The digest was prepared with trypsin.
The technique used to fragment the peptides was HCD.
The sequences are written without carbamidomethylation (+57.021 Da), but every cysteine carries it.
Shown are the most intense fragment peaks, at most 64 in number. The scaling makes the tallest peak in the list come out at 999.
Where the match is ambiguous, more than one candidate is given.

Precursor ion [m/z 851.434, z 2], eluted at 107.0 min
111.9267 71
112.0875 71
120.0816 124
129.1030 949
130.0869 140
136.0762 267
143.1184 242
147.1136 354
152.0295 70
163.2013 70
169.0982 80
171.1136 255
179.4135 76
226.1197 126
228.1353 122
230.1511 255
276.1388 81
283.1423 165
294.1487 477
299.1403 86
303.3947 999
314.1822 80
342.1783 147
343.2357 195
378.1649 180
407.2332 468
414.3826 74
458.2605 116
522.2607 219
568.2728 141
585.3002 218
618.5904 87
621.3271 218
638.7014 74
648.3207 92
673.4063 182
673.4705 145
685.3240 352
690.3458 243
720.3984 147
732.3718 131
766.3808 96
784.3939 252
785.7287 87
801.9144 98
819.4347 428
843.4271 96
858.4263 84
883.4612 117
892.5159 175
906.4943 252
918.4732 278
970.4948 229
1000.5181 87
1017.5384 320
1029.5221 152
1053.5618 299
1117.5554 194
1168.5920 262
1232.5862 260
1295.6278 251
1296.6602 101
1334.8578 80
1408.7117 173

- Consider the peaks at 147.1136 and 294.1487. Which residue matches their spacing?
  The two peaks differ by 147.0351; this matches methionine (M) with oxidation, residue mass 147.0354.

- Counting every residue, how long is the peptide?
  Length: 15 residues.

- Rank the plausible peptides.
  GLGNKDFSVVYDLM(+15.99)K
Conf.: almost certain
Could also be: none close

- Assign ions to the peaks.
  120.0816: imm F | 129.1030: y1-H2O | 130.0869: y1-NH3 | 136.0762: imm Y | 143.1184: a2 | 147.1136: y1 | 171.1136: b2 | 228.1353: b3 | 230.1511: y2-CH4SO | 276.1388: y2-H2O | 294.1487: y2 | 314.1822: a4 | 342.1783: b4 | 343.2357: y3-CH4SO | 378.1649: internal-VYD | 407.2332: y3 | 458.2605: y4-CH4SO | 522.2607: y4 | 568.2728: b6-NH3 | 585.3002: b6 | 621.3271: y5-CH4SO | 648.3207: b12 2+ | 685.3240: y5 | 720.3984: y6-CH4SO | 732.3718: b7 | 766.3808: y13 2+ | 784.3939: y6 | 819.4347: p-CH4SO 2+ | 883.4612: y7 | 906.4943: y8-CH4SO | 918.4732: b9 | 970.4948: y8 | 1000.5181: b10-NH3 | 1017.5384: b10 | 1053.5618: y9-CH4SO | 1117.5554: y9 | 1168.5920: y10-CH4SO | 1232.5862: y10 | 1295.6278: b12 | 1408.7117: b13

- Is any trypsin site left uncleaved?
  1 left uncut: after K5.